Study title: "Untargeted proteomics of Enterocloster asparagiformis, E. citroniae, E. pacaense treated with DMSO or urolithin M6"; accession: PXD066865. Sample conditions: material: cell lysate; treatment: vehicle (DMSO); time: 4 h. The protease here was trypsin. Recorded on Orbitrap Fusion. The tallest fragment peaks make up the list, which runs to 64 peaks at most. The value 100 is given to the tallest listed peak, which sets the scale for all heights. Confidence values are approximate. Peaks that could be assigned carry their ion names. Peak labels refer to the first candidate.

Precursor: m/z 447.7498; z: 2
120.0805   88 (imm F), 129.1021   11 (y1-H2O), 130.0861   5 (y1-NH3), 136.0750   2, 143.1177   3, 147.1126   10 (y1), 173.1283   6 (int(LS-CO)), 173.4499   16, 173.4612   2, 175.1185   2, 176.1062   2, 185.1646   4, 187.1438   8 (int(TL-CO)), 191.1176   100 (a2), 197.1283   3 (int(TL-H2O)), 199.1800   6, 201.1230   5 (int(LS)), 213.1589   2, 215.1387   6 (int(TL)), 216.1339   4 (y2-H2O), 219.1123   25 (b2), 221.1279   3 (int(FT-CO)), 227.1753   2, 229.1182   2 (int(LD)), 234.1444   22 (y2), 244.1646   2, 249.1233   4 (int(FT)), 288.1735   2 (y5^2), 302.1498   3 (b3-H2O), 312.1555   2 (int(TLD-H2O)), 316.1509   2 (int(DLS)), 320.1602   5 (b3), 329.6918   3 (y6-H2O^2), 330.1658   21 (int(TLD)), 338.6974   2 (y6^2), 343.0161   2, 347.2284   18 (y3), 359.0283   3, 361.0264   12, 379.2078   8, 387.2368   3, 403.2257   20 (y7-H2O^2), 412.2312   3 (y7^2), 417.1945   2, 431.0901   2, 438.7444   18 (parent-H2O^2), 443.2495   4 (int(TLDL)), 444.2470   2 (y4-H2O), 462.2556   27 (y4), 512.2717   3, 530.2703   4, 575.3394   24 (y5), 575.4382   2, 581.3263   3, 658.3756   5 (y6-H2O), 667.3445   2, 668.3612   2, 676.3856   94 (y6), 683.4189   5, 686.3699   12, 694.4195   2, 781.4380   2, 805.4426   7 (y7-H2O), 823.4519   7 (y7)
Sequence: AFTLDLSK
Confidence: 0.99
Elemental formula: C41H67N9O13
Precursor mass error: -0.9 ppm
Intensity explained: 84%
Bonds covered: 7 of 7
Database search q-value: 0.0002
From protein: Zinc-ribbon domain-containing protein (CLOSTASPAR_03546, C0D2Q7)
Organism: [Clostridium] asparagiforme
Order not shown by the fragments: none